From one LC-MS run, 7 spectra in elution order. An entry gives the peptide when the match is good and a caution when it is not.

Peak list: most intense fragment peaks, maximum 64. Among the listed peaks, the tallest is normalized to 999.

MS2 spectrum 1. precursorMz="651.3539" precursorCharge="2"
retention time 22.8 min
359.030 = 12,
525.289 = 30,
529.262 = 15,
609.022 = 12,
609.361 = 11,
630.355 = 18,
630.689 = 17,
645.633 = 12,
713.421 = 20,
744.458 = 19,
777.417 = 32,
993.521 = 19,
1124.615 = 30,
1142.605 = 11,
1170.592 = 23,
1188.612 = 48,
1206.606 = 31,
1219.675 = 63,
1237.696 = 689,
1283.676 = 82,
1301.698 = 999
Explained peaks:
  777.417 y6
  525.289 b4
  529.262 b8^2
  1170.592 b9 +L
  713.421 y6-CH4SO
  993.521 b8-CH4SO
  1142.605 a9
  1301.698 prec
Proposed peptides:
* RPRDKQM(+15.99)ELL [very likely, 90%]
Modified residues: oxidation on M7
Mass error: +0.8 ppm
Cleavages seen: 3 of 9
Precursor neutral mass: 1300.693 Da

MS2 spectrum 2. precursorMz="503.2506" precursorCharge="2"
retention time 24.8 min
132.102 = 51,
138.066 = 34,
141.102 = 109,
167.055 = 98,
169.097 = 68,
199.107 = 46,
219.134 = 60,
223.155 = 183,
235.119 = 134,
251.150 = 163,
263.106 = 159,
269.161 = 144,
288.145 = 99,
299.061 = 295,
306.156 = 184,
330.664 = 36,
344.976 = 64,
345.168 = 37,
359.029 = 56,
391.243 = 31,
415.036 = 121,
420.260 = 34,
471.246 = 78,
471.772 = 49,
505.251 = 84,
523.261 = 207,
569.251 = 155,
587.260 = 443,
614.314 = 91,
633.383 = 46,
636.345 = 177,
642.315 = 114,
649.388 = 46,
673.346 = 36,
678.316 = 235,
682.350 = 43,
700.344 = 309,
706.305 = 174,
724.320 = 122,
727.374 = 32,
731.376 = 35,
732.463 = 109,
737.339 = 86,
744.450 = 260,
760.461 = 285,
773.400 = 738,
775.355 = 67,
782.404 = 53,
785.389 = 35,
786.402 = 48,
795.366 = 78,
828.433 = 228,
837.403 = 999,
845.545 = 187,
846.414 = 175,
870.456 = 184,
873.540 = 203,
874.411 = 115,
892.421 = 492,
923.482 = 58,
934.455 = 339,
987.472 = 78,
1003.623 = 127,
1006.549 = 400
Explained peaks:
  132.102 y1 +L
  269.161 y2 +H
  587.260 y5 +GNM(+15.99)
  700.344 y6 +I
  837.403 y7 +H
  934.455 y8 +P
  169.097 b2 +AP
  306.156 b3 +H
  737.339 b7
  251.150 y2-H2O
  523.261 y5-CH4SO
  636.345 y6-CH4SO
  773.400 y7-CH4SO
  870.456 y8-CH4SO
  288.145 b3-H2O
  673.346 b7-CH4SO
  141.102 a2
Proposed peptides:
* APHIGNM(+15.99)HL [near certain, 99%]
Modified residues: oxidation on M7
Mass error: +0.5 ppm
Cleavages seen: 6 of 8
Precursor neutral mass: 1004.487 Da

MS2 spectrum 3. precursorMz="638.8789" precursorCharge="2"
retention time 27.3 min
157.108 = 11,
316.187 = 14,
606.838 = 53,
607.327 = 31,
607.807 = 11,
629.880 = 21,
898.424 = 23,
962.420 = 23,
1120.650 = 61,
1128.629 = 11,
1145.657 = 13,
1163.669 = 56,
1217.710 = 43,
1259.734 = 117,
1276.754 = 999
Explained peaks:
  1120.650 y9
  1145.657 b9
  1128.629 b9-NH3
  629.880 prec-H2O^2
  1276.754 prec
Proposed peptides:
* RPYYPRKALL [toss-up, 60%]
* something else [toss-up, 40%]
Precursor neutral mass: 1275.743 Da

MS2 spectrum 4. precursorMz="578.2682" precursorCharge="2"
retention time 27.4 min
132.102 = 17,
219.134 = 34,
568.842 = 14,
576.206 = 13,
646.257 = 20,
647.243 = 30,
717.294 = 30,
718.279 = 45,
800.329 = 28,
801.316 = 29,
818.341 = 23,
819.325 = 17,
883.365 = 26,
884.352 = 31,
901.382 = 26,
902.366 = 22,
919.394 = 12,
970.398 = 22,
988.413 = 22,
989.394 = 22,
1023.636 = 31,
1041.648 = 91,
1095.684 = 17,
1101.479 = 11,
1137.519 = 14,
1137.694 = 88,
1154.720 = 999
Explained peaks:
  132.102 y1 +L
  219.134 y2 +S
  576.206 b5-NH3
  646.257 b6-H2O
  647.243 b6-NH3
  717.294 b7-H2O
  718.279 b7-NH3
  818.341 b8-H2O
  819.325 b8-NH3
  919.394 b9-H2O
Proposed peptides:
* QPDDHAATTSL [toss-up, 60%]
* something else [toss-up, 40%]
Precursor neutral mass: 1154.522 Da

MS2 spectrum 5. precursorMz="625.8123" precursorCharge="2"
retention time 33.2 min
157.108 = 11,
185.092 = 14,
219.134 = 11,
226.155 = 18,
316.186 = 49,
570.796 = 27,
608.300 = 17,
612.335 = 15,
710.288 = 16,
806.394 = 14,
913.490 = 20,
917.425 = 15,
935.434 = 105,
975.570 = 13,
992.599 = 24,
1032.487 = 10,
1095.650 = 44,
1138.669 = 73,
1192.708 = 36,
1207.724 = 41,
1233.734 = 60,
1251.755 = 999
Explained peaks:
  219.134 y2 +SL
  316.186 y3 +P
  226.155 b2 +KP
  806.394 b7
  935.434 b8 +E
  1032.487 b9 +P
  917.425 b8-H2O
Proposed peptides:
* KPHGAWEEPSL [very likely, 90%]
Modified residues: none
Mass error: +0.7 ppm
Cleavages seen: 4 of 10
Precursor neutral mass: 1249.610 Da

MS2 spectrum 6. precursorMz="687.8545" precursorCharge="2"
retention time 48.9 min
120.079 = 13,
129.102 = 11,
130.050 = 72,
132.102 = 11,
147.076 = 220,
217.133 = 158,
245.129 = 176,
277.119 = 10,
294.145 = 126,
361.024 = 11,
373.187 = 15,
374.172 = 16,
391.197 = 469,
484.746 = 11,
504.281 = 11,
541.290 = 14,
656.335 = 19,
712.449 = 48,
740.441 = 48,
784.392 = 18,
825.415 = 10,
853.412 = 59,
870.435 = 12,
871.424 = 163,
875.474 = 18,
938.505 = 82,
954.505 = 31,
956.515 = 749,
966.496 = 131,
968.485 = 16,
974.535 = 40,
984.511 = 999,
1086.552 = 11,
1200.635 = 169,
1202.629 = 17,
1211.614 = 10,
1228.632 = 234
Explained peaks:
  147.076 y1 +Q
  294.145 y2 +F
  391.197 y3 +P
  504.281 y4 +I
  875.474 y8
  974.535 y9 +V
  656.335 b6
  784.392 b8 +GA
  871.424 b9 +S
  984.511 b10 +I
  541.290 b11^2 +P
  1228.632 b12 +F
  130.050 y1-NH3
  277.119 y2-NH3
  373.187 y3-H2O
  374.172 y3-NH3
  853.412 b9-H2O
  966.496 b10-H2O
  1211.614 b12-NH3
  956.515 a10
  1200.635 a12
  217.133 internal PF-CO
  245.129 internal PF
  120.079 Imm-F
Proposed peptides:
* EDGVVRGASIPFQ [near certain, 99%]
Modified residues: none
Mass error: +0.4 ppm
Cleavages seen: 8 of 12
Precursor neutral mass: 1373.694 Da

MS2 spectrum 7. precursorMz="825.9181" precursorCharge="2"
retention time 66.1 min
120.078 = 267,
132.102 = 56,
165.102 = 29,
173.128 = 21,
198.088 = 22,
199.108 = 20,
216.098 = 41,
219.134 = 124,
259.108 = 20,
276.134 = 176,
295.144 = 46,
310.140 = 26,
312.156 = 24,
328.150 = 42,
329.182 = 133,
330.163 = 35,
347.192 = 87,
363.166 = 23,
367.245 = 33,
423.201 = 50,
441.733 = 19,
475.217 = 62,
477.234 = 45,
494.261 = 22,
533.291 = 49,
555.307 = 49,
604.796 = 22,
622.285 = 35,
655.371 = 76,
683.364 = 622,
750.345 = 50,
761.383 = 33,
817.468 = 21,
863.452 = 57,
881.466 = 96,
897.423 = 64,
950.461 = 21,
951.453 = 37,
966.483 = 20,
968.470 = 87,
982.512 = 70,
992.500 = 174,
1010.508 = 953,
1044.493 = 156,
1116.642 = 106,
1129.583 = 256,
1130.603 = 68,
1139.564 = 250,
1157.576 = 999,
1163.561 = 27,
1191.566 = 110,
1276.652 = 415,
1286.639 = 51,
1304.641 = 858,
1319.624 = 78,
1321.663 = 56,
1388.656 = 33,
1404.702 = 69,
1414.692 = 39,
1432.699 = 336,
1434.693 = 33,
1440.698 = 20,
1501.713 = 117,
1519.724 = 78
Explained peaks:
  132.102 y1 +L
  219.134 y2 +S
  347.192 y3 +Q
  494.261 y4 +F
  968.470 y8
  1440.698 y12
  367.245 b3 +LPR
  555.307 b5 +GM
  683.364 b6 +Q
  881.466 b8 +PT
  1010.508 b9 +E
  1157.576 b10 +F
  1304.641 b11 +F
  1432.699 b12 +Q
  1519.724 b13 +S
  329.182 y3-H2O
  330.163 y3-NH3
  477.234 y4-NH3
  950.461 y8-H2O
  951.453 y8-NH3
  863.452 b8-H2O
  992.500 b9-H2O
  1139.564 b10-H2O
  1286.639 b11-H2O
  1414.692 b12-H2O
  1501.713 b13-H2O
  655.371 a6
  982.512 a9
  1129.583 a10
  1276.652 a11
  1404.702 a12
  198.088 internal QS-H2O
  199.108 internal PT
  216.098 internal QS
  276.134 internal FQ
  295.144 internal FF
  310.140 internal PTE-H2O
  328.150 internal PTE
  363.166 internal FQS
  423.201 internal FFQ
  475.217 internal PTEF
  622.285 internal PTEFF
  750.345 internal PTEFFQ
Proposed peptides:
* LPRGMQPTEFFQSL [near certain, 99%]
Modified residues: none
Mass error: -1.2 ppm
Cleavages seen: 10 of 13
Precursor neutral mass: 1649.822 Da

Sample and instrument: The specimen is from Homo sapiens. Sample conditions: strain: C1R.B*07:02; material: B-lymphoblastoid cells; genotype: transfected with HLA-B*07:02; treatment: uninfected; extract: HLA class I peptides immunopurified with W6/32 antibody; fraction: pool 7. The workflow contained no protease digestion step. Acquired on Q Exactive.